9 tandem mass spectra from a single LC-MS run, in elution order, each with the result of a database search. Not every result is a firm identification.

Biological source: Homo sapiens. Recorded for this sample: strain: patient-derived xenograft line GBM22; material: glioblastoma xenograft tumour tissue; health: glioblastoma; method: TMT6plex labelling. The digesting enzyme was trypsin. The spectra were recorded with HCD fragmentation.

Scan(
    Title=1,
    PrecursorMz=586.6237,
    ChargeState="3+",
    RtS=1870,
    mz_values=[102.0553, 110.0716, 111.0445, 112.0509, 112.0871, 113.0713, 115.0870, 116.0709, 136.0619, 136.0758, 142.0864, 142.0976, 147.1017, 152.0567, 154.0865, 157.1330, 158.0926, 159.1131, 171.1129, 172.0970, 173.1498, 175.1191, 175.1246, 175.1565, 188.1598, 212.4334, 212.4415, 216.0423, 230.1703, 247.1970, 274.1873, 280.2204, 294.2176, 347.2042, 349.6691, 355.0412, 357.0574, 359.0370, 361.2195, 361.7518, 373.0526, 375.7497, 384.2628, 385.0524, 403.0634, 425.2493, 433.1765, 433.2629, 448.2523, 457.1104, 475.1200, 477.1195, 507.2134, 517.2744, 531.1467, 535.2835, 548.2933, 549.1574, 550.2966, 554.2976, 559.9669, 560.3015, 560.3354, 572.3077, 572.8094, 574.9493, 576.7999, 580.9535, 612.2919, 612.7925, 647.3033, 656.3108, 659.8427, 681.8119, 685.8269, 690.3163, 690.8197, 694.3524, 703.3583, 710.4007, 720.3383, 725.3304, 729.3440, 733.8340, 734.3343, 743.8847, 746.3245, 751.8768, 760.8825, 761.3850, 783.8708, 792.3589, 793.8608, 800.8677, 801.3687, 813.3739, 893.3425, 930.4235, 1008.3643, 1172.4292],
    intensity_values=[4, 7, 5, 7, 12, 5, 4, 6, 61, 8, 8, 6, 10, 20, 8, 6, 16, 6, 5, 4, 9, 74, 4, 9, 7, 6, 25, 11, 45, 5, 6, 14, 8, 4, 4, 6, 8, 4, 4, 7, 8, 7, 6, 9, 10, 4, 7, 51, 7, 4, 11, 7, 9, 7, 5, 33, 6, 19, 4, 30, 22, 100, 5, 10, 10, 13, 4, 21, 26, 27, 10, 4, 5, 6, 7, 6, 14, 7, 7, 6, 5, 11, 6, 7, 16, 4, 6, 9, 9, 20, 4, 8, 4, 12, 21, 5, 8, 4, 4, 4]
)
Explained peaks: y1 at 175.1191, y2 at 274.1873, y3 at 361.2195, y4 at 448.2523, y5 at 535.2835, y7 at 893.3425, y8 at 1008.3643, b1++ at 294.2176, b2++ at 375.7497, b3++ at 433.2629, b5++ at 612.2919, y1-NH3 at 158.0926, y5-H2O at 517.2744, b7-H2O++ at 690.3163, b8-H2O++ at 733.8340, immonium R-NH3 at 112.0871, immonium Y at 136.0758, immonium Y(ph) at 216.0423, cleaved tag at 230.1703, b5++ 13C at 612.7925
Best candidate: [TMT6plex]-K[TMT6plex]YDY[Phospho]DSSSVR (confidence 0.99)

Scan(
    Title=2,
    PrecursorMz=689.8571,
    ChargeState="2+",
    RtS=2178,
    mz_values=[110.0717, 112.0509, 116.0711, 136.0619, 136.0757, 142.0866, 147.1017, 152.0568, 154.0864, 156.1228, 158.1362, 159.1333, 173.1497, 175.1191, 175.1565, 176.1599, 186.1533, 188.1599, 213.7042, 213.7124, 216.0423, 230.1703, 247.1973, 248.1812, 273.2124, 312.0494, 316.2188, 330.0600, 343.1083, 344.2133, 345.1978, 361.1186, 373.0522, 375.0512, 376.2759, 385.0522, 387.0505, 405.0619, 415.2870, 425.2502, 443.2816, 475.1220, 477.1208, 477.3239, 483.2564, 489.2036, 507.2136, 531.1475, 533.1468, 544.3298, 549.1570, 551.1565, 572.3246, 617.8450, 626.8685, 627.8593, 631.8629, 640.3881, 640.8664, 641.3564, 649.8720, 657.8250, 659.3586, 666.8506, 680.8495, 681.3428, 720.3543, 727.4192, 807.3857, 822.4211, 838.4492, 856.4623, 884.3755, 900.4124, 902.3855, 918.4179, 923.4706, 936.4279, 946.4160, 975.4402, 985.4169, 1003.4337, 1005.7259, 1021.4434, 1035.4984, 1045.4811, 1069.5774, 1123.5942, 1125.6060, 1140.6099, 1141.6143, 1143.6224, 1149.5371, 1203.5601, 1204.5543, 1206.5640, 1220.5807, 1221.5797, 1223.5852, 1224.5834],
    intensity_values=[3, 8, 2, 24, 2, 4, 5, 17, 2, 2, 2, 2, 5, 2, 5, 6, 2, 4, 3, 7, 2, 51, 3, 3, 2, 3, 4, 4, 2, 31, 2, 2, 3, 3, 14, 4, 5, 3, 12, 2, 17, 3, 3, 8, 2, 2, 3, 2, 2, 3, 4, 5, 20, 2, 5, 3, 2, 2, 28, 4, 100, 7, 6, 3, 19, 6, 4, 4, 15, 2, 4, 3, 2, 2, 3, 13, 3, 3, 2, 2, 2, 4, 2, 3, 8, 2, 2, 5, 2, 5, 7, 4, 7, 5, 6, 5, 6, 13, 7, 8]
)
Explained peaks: y1 at 376.2759, y2 at 477.3239, y3 at 720.3543, y4 at 807.3857, y5 at 936.4279, y6 at 1035.4984, b1 at 344.2133, b2 at 443.2816, b3 at 572.3246, b4 at 659.3586, b5 at 902.3855, b6 at 1003.4337, y5-H2O at 918.4179, b5-H2O at 884.3755, b6-H2O at 985.4169, a1 at 316.2188, a2 at 415.2870, a3 at 544.3298, a6 at 975.4402, parent-H3PO4++ at 640.8664, parent-H2O++ at 680.8495, parent-NH3++ at 681.3428, immonium Y at 136.0757, immonium Y(ph) at 216.0423, cleaved tag at 230.1703
Best candidate: [TMT6plex]-NVESY[Phospho]TK[TMT6plex] (confidence 0.99)

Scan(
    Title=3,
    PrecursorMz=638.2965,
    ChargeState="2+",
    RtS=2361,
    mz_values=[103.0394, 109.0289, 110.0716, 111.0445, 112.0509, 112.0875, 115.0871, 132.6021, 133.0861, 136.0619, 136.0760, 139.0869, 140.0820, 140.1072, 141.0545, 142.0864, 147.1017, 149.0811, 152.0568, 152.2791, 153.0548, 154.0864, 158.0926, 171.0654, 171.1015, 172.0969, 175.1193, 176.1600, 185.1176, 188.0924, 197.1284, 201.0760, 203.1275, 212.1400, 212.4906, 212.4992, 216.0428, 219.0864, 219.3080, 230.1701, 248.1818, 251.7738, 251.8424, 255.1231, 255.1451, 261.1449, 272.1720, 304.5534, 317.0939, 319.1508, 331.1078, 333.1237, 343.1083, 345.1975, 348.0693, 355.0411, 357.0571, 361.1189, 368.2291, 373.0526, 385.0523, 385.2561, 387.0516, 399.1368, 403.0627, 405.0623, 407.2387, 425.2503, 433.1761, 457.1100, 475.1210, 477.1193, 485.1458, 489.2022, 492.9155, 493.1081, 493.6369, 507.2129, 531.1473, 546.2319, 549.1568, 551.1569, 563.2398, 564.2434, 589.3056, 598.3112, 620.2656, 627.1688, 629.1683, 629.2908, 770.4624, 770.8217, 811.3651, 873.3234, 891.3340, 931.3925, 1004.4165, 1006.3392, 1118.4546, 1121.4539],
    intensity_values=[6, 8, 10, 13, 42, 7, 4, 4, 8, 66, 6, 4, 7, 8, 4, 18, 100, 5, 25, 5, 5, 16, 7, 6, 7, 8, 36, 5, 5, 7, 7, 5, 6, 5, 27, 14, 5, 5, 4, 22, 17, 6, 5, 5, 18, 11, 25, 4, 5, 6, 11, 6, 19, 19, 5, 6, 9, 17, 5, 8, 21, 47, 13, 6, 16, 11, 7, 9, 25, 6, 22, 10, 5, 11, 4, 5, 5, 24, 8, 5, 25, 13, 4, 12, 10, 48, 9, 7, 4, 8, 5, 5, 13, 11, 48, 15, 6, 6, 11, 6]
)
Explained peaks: y1 at 175.1193, y2 at 272.1720, y3 at 385.2561, y7 at 931.3925, b1 at 345.1975, b5 at 891.3340, b6 at 1004.4165, y1-NH3 at 158.0926, y2-NH3 at 255.1451, y3-NH3 at 368.2291, b5-H2O at 873.3234, parent-H3PO4++ at 589.3056, parent-H2O++ at 629.2908, immonium R-NH3 at 112.0875, immonium Y at 136.0760, immonium Y(ph) at 216.0428, cleaved tag at 230.1701
Best candidate: [TMT6plex]-DSTY[Phospho]DLPR (confidence 0.95)

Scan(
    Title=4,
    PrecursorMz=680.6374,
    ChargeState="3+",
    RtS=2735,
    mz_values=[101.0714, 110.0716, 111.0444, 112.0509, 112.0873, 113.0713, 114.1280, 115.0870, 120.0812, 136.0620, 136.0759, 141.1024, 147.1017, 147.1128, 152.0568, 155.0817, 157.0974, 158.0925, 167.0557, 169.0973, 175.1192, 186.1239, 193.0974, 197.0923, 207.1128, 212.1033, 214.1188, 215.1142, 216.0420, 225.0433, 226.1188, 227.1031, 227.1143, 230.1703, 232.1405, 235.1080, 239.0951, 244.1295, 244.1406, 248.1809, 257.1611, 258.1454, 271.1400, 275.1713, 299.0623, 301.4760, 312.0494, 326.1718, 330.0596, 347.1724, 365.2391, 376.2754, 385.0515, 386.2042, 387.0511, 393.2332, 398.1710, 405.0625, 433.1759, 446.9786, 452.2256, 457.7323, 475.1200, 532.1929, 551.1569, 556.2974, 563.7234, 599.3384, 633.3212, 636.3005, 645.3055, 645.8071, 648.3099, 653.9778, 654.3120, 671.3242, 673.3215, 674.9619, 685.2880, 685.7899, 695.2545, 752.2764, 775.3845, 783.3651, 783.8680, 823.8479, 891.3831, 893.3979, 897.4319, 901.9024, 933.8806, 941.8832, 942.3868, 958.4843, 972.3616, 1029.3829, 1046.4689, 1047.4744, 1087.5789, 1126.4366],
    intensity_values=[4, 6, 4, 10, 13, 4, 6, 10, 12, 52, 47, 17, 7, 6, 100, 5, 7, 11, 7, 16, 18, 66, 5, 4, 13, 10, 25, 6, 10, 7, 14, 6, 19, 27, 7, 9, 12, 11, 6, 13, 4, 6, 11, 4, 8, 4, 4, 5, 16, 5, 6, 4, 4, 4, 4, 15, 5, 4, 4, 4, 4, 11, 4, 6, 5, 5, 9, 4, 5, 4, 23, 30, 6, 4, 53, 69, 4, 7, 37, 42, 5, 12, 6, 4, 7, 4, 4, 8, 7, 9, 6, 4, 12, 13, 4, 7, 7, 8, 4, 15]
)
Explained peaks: y1 at 175.1192, y2 at 232.1405, y4 at 532.1929, y5 at 695.2545, y6 at 752.2764, y8 at 972.3616, y9 at 1029.3829, y10 at 1126.4366, y10++ at 563.7234, y12++ at 685.2880, b1 at 393.2332, b2 at 556.2974, b3 at 671.3242, b5++ at 457.7323, b10++ at 673.3215, b12++ at 783.3651, y1-NH3 at 158.0925, y2-NH3 at 215.1142, b5-NH3 at 897.4319, b9-NH3++ at 636.3005, a1 at 365.2391, parent-NH3+++ at 674.9619, internal PGG at 212.1033, immonium R-NH3 at 112.0873, immonium Y at 136.0759, immonium Y(ph) at 216.0420, cleaved tag at 230.1703, y12++ 13C at 685.7899, b12++ 13C at 783.8680
Best candidate: [TMT6plex]-YYDSRPGGYGYGY[Phospho]GR (confidence 0.80); else [TMT6plex]-YYDSRPGGYGY[Phospho]GYGR (confidence 0.15)
Positional isomers that this scan does not fully resolve.

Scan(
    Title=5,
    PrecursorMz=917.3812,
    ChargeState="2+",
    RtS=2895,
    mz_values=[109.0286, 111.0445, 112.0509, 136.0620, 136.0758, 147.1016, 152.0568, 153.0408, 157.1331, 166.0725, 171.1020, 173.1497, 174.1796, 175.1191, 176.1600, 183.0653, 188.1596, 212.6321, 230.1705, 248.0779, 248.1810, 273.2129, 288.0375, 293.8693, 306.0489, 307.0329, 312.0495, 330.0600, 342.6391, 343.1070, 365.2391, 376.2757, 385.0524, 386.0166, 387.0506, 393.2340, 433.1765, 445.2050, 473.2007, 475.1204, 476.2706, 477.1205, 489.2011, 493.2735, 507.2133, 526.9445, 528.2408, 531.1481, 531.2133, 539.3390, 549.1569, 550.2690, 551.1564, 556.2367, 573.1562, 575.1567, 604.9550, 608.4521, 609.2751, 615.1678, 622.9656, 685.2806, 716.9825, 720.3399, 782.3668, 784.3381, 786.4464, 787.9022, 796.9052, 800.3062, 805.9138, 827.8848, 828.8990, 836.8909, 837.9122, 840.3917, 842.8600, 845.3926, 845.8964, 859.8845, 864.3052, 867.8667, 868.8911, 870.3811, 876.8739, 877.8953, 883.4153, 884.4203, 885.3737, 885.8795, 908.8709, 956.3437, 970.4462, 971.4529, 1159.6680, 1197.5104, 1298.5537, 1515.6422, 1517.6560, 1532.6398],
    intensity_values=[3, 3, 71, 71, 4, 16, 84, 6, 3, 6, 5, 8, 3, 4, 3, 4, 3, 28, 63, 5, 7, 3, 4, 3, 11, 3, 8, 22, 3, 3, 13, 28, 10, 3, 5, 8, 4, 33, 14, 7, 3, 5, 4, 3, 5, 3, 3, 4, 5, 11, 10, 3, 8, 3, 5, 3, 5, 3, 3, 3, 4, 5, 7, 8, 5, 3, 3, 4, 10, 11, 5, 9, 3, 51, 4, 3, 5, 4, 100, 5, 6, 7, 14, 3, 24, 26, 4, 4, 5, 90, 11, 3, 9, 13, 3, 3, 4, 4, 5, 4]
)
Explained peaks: y1 at 376.2757, y2 at 539.3390, y3 at 782.3668, y4 at 883.4153, y5 at 970.4462, b1 at 473.2007, b4 at 864.3052, b2-CH4SO at 556.2367, b3-CH4SO at 685.2806, b4-CH4SO at 800.3062, a1 at 445.2050, parent-CH4SO++ at 885.3737, parent-NH3++ at 908.8709, immonium Y at 136.0758, cleaved tag at 230.1705
Best candidate: [TMT6plex]-Y[Phospho]M[Oxidation]EDSTY[Phospho]YK[TMT6plex] (confidence 0.60); else [TMT6plex]-YM[Oxidation]EDS[Phospho]TY[Phospho]YK[TMT6plex] (confidence 0.25); else something else (confidence 0.15)
Positional isomers that this scan does not fully resolve.

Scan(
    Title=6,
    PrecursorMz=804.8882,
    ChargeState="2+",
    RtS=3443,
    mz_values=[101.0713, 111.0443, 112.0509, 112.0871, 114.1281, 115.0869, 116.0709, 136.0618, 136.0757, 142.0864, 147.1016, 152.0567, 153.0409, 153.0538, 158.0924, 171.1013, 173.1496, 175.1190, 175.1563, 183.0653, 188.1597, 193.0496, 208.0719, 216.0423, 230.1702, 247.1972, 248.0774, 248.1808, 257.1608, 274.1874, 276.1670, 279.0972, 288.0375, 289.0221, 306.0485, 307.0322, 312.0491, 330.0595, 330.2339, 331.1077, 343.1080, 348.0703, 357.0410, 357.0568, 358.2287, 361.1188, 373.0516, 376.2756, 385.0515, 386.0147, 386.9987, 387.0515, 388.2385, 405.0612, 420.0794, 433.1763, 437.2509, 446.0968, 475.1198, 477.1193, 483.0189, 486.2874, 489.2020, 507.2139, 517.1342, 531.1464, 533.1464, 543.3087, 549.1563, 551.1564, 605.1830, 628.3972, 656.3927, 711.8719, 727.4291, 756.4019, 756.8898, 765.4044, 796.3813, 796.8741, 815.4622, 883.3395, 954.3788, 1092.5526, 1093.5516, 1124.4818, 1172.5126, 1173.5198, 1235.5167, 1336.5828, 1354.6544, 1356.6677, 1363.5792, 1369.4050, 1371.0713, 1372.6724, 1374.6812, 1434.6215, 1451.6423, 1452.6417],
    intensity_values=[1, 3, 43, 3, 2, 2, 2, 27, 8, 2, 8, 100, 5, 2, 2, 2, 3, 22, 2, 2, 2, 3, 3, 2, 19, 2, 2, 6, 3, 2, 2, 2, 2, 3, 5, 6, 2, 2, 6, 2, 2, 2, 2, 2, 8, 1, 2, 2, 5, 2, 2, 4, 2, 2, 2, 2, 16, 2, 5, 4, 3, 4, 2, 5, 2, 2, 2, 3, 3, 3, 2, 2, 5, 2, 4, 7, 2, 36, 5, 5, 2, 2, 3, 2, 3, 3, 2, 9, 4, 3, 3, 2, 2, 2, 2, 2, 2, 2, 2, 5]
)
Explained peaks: y1 at 175.1190, y2 at 274.1874, y3 at 437.2509, b1 at 358.2287, b2 at 486.2874, b3 at 543.3087, b4 at 656.3927, b5 at 727.4291, b8 at 1172.5126, y1-NH3 at 158.0924, y2-NH3 at 257.1608, a1 at 330.2339, a4 at 628.3972, immonium Q at 101.0713, immonium R-NH3 at 112.0871, immonium Y at 136.0757, immonium Y(ph) at 216.0423, cleaved tag at 230.1702
Best candidate: [TMT6plex]-QQGLASY[Phospho]DYVR (confidence 0.95)

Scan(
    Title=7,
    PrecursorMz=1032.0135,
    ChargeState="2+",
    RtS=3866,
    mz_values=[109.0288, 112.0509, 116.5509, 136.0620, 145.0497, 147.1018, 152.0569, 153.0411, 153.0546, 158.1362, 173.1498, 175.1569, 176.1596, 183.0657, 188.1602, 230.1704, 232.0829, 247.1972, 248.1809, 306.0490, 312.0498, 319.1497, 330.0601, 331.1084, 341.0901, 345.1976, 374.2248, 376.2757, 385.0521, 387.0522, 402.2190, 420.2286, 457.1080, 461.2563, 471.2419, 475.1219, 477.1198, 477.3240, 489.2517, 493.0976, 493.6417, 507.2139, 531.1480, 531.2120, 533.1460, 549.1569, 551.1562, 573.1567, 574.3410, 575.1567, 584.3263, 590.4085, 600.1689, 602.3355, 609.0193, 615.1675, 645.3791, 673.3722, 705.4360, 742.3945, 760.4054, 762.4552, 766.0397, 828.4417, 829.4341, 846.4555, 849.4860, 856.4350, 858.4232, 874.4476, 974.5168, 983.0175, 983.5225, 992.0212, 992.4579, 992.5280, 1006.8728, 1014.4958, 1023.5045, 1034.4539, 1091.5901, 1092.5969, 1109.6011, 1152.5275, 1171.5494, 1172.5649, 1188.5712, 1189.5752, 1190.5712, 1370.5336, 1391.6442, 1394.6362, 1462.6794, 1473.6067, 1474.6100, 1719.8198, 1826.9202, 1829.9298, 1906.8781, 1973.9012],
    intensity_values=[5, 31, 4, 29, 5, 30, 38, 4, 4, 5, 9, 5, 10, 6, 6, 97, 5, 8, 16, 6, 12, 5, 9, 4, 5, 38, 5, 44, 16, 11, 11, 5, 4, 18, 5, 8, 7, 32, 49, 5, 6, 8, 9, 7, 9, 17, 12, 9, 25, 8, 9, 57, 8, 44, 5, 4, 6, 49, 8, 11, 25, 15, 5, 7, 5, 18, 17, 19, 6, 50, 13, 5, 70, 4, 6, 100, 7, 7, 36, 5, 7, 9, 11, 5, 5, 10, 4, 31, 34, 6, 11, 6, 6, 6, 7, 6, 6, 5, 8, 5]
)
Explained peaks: y1 at 376.2757, y2 at 477.3240, y3 at 590.4085, y4 at 705.4360, y5 at 762.4552, y6 at 849.4860, y8 at 1189.5752, b1 at 345.1976, b2 at 402.2190, b3 at 489.2517, b4 at 602.3355, b5 at 673.3722, b6 at 760.4054, b7 at 874.4476, b12 at 1473.6067, b3-H2O at 471.2419, b4-H2O at 584.3263, b6-H2O at 742.3945, b7-H2O at 856.4350, a2 at 374.2248, a3 at 461.2563, a4 at 574.3410, a5 at 645.3791, a7 at 846.4555, parent-H3PO4++ at 983.0175, parent-NH3++ at 1023.5045, internal PY[Phospho]SGD at 600.1689, cleaved tag at 230.1704, y8 13C at 1190.5712, b12 13C at 1474.6100
Best candidate: [TMT6plex]-DGSLASNPY[Phospho]SGDLTK[TMT6plex] (confidence 0.98)

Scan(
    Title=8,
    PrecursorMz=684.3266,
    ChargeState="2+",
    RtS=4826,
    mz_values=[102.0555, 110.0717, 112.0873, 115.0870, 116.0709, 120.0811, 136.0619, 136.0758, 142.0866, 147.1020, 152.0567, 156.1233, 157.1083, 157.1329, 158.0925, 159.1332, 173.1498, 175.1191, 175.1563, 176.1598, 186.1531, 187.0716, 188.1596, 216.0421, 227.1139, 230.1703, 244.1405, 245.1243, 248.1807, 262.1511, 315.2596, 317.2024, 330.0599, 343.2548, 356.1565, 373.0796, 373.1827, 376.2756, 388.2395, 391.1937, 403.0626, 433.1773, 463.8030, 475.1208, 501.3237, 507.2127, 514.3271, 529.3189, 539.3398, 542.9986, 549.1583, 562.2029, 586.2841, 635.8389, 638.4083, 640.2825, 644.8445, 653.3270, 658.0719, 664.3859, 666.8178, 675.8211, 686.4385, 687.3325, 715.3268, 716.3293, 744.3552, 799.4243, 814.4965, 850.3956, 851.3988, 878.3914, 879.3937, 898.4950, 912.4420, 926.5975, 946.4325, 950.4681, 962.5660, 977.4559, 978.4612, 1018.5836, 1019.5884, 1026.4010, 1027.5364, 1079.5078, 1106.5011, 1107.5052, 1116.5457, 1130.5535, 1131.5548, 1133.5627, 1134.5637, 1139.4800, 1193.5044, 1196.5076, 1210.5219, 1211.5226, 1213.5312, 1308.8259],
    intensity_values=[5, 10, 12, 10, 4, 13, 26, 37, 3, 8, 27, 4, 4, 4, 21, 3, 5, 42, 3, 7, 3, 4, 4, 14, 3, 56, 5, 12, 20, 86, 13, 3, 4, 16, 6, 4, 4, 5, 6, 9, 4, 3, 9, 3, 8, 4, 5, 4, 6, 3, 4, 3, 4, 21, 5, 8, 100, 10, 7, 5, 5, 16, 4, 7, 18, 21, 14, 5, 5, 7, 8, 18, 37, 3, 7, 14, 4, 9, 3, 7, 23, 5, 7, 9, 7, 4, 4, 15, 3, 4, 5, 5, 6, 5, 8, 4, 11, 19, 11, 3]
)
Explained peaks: y1 at 175.1191, y2 at 262.1511, y3 at 391.1937, y5 at 653.3270, b1 at 343.2548, b2 at 586.2841, b3 at 715.3268, b4 at 878.3914, b5 at 977.4559, b6 at 1106.5011, y1-H2O at 157.1083, y1-NH3 at 158.0925, y2-H2O at 244.1405, y2-NH3 at 245.1243, y3-H2O at 373.1827, a1 at 315.2596, a3 at 687.3325, a4 at 850.3956, immonium E at 102.0555, immonium R-NH3 at 112.0873, immonium Y at 136.0758, immonium Y(ph) at 216.0421, cleaved tag at 230.1703
Best candidate: [TMT6plex]-IY[Phospho]EYVESR (confidence 0.99)

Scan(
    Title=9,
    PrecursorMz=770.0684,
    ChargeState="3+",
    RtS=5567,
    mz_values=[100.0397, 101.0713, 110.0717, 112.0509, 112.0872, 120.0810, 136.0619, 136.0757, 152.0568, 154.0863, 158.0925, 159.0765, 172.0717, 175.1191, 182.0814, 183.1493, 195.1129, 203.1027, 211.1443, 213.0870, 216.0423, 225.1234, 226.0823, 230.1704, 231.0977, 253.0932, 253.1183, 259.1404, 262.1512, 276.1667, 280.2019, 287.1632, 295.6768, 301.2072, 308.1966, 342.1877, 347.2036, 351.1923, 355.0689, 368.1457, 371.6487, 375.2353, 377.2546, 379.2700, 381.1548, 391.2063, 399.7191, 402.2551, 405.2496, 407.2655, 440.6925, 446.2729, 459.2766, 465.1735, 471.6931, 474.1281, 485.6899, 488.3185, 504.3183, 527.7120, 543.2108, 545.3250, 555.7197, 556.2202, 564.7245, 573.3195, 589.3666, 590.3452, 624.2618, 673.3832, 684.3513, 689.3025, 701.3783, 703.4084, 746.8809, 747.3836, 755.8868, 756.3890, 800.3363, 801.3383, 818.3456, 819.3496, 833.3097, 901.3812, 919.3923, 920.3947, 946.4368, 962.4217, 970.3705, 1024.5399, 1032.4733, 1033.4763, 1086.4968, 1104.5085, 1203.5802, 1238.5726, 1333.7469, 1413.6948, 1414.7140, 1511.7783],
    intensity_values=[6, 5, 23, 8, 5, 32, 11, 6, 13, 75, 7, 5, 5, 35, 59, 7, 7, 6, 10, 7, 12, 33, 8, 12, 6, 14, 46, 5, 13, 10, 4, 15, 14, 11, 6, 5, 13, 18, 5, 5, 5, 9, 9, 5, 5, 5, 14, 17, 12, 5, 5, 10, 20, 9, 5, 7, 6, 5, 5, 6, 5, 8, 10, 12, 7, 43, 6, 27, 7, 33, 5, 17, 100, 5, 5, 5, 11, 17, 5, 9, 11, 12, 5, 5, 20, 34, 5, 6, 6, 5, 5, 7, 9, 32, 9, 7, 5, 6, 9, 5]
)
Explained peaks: y1 at 175.1191, y2 at 262.1512, y3 at 375.2353, y4 at 488.3185, y5 at 589.3666, y6 at 703.4084, y7 at 946.4368, y9 at 1104.5085, y10 at 1203.5802, y13++ at 755.8868, b1 at 301.2072, b2 at 402.2551, b3 at 459.2766, b4 at 573.3195, b5 at 701.3783, y1-NH3 at 158.0925, y9-H2O at 1086.4968, y13-H2O++ at 746.8809, b5-NH3 at 684.3513, a4 at 545.3250, a5 at 673.3832, internal PPL at 308.1966, internal PPPL at 405.2496, internal PPLV at 407.2655, internal PPPLV at 504.3183, immonium Q at 101.0713, immonium R-NH3 at 112.0872, immonium Y at 136.0757, immonium Y(ph) at 216.0423, cleaved tag at 230.1704, y13-H2O++ 13C at 747.3836, y13++ 13C at 756.3890
Best candidate: [TMT6plex]-ATGNQPPPLVGTY[Phospho]NTLLSR (confidence 0.99)